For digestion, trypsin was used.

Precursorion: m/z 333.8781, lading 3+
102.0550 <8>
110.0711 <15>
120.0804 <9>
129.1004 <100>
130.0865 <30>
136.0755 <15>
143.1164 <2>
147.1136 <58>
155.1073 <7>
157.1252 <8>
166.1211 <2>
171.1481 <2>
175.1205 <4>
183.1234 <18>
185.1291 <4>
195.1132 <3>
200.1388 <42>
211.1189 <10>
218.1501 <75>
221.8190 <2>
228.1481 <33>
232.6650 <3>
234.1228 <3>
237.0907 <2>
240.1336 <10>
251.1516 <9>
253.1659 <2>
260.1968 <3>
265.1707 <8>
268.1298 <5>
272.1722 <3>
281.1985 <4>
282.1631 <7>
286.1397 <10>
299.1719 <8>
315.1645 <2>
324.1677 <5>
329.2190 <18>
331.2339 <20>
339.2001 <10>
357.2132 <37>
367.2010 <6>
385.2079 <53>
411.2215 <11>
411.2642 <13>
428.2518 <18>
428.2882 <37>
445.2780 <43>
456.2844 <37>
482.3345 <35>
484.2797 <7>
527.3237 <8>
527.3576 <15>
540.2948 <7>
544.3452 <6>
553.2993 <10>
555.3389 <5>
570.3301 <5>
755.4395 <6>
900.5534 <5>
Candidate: VKEVVNIAK
P(correct): 0.99
Close rivals: none in contention
PTMs: none
Monoisotopic mass: 998.6124 Da
Cleavages seen: 7 of 8
Neutral mass: 998.612 Da
Interpreted peaks: 147.1136: y1; 218.1501: y2; 331.2339: y3; 166.1211: y3²⁺; 445.2780: y4; 544.3452: y5; 900.5534: y8; 357.2132: b3; 456.2844: b4; 130.0865: y1-NH3; 200.1388: y2-H2O; 428.2518: y4-NH3; 527.3237: y5-NH3; 755.4395: y7-NH3; 339.2001: b3-H2O; 329.2190: a3; 428.2882: a4; 299.1719: int NIA; 102.0550: immonium E